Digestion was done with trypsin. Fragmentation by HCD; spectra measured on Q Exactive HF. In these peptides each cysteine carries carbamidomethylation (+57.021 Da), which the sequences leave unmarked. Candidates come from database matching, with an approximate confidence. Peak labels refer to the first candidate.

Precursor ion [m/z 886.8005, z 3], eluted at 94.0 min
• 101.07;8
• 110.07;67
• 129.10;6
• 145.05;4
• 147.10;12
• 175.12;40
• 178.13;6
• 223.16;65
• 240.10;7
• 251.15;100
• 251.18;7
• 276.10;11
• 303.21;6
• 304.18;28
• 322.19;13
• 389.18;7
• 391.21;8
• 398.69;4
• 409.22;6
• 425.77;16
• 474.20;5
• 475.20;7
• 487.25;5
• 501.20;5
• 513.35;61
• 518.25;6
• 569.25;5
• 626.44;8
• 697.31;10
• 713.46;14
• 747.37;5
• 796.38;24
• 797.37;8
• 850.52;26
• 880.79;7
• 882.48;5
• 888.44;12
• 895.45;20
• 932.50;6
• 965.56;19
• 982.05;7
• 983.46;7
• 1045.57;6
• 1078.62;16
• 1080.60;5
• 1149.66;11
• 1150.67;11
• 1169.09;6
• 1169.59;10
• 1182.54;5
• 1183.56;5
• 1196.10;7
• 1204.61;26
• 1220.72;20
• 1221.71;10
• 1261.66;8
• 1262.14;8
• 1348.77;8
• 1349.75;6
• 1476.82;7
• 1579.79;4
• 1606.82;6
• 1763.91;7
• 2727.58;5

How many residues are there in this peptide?
Its length is 25 residues.

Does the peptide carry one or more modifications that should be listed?
No modifications to list.

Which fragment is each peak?
imm Q 101.07 | imm H 110.07 | y1 175.12 | a2 223.16 | b2 251.15 | y2 303.21 | b3-H2O 304.18 | b3 322.19 | b4-H2O 391.21 | b8^2 398.69 | b4 409.22 | y7^2 425.77 | y4 513.35 | b11-H2O^2 518.25 | b5 569.25 | y5 626.44 | b7 697.31 | y6 713.46 | b8 796.38 | y7 850.52 | p-H2O^3 880.79 | y16^2 882.48 | b9 895.45 | y8 965.56 | y20^2 1045.57 | y9 1078.62 | y10 1149.66 | y10 M+1 1150.67 | y22^2 1169.09 | b23-H2O^2 1169.59 | b12 1182.54 | y23-NH3^2 1196.10 | y23^2 1204.61 | y11 1220.72 | y12 1348.77 | y13 1476.82

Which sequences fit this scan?
HLASCGAVVSAEQQAALDHSIPIKR
Probability correct: 0.99
Not ruled out: n/a

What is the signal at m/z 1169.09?
m/z 1169.09 is due to y22^2, that is, the last 22 residues (SCGAVVSAEQQAALDHSIPIKR), charge 2+.

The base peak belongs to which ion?
m/z 251.15, ion b2, the first 2 residues (HL), charge 1+.

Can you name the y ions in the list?
y1, y2, y4, y5, y6, y7, y8, y9, y10, y11, y12, y13, y16, y20, y22 and y23.